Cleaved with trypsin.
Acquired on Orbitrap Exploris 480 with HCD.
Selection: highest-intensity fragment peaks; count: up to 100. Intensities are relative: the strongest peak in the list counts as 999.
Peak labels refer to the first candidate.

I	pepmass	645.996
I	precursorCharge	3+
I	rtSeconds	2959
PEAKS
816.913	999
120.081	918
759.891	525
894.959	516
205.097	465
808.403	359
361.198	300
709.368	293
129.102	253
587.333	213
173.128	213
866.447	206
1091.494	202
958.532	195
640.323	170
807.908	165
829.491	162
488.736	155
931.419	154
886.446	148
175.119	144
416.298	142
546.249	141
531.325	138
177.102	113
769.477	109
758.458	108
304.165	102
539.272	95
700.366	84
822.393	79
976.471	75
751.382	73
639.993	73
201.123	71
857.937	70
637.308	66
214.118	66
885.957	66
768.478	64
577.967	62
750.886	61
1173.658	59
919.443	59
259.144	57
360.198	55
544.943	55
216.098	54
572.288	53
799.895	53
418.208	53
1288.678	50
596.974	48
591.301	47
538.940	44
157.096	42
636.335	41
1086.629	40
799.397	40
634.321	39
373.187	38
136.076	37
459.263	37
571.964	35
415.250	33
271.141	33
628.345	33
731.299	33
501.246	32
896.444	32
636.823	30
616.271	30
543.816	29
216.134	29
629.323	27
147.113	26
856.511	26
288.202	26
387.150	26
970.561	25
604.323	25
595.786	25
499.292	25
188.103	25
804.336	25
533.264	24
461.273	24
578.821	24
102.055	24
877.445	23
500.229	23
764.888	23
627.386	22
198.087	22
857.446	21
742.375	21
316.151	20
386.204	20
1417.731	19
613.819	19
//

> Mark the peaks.
175.12 y1
288.20 y2
416.30 y3
531.33 y4
758.46 y6
829.49 y7
415.25 y7++
958.53 y8
1086.63 y9
543.82 y9++
1173.66 y10
587.33 y10++
1288.68 y11
1417.73 y12
709.37 y12++
759.89 y13++
816.91 y14++
544.94 y14+++
866.45 y15++
577.97 y15+++
894.96 y16++
596.97 y16+++
205.10 b2
304.17 b3
418.21 b4
627.39 y5-NH3
578.82 y10-NH3++
636.34 y11-NH3++
700.37 y12-H2O++
750.89 y13-H2O++
751.38 y13-NH3++
807.91 y14-H2O++
808.40 y14-NH3++
857.45 y15-H2O++
857.94 y15-NH3++
885.96 y16-H2O++
886.45 y16-NH3++
501.25 b5-H2O
177.10 a2
639.99 precursor-H2O+++
640.32 precursor-NH3+++
129.10 internal-GV-CO
157.10 internal-GV
188.10 internal-NT-CO
198.09 internal-NT-H2O
214.12 internal-VN
216.10 internal-NT
216.13 internal-SK
271.14 internal-GVN
102.06 Imm-E
120.08 Imm-F

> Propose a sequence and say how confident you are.
FGVNTEDSKEANIDKLR
Estimated probability: 99%